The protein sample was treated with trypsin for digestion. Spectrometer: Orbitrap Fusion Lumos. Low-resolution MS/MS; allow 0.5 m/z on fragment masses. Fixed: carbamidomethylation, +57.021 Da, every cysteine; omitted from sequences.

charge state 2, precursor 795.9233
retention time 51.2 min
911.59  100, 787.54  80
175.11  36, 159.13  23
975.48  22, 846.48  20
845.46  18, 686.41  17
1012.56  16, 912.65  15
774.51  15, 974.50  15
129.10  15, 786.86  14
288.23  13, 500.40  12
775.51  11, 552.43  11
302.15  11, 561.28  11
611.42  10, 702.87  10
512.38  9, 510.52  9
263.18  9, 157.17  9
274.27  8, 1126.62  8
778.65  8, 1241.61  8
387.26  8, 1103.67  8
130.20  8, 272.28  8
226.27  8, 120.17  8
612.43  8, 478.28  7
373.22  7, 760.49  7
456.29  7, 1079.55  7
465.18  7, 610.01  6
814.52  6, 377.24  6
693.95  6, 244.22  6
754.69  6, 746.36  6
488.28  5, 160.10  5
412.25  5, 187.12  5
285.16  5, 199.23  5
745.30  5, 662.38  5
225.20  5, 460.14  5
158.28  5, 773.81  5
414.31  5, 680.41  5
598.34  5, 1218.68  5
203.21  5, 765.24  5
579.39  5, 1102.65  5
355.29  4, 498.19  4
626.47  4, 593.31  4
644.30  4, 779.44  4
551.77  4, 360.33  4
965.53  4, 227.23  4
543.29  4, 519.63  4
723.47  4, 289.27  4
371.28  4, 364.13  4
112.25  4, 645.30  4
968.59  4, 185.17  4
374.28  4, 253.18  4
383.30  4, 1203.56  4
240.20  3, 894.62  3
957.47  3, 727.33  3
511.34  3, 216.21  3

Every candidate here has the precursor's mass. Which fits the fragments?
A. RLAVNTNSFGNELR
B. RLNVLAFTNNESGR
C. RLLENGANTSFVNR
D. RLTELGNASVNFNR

Candidate C: RLLENGANTSFVNR. In terms of matched b and y ions, the counts are 3 for A, 4 for B, 11 for C and 4 for D.

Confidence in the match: very high
Peak labels:
175.11  y1
129.10  a1
786.86  parent-H2O 2+
512.38  b4
157.17  y1-H2O
120.17  F immonium
1079.55  y10
598.34  a5
355.29  a3
626.47  b5
965.53  y9
723.47  y6
371.28  y3-NH3
253.18  b2-NH3
383.30  b3
1203.56  b11